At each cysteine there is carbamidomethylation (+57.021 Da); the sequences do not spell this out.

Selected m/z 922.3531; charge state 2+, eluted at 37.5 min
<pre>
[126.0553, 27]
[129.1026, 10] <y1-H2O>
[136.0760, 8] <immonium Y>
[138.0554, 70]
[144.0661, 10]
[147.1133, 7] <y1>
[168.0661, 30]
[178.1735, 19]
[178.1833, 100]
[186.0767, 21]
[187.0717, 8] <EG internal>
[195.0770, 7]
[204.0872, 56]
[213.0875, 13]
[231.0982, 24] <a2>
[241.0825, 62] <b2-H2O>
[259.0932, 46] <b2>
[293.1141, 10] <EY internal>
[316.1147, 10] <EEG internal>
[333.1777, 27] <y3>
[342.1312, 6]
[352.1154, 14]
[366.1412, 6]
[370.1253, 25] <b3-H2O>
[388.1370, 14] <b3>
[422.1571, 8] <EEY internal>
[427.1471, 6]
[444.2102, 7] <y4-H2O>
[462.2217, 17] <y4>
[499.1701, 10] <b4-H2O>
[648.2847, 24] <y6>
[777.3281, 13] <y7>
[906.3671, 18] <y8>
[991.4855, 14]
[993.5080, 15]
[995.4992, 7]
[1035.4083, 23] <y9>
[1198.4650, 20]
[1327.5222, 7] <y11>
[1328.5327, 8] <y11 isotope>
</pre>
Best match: EEEEEYEEEGEEGEK - 99%
Mods: none; Molecular formula: C74H106N16O39; Mass error: +6.1 ppm; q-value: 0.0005; Protein match: Chromodomain helicase DNA binding protein 3 (Chd3, B1AR17); Protein's organism: Mus musculus

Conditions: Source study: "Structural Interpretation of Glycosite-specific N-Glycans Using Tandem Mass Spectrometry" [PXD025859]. Conditions of this sample: organism: Mus musculus; material: brain; treatment: fucosidase. The proteins were cleaved with trypsin. Peptides were fragmented with HCD and the spectra were recorded on Orbitrap Fusion Lumos.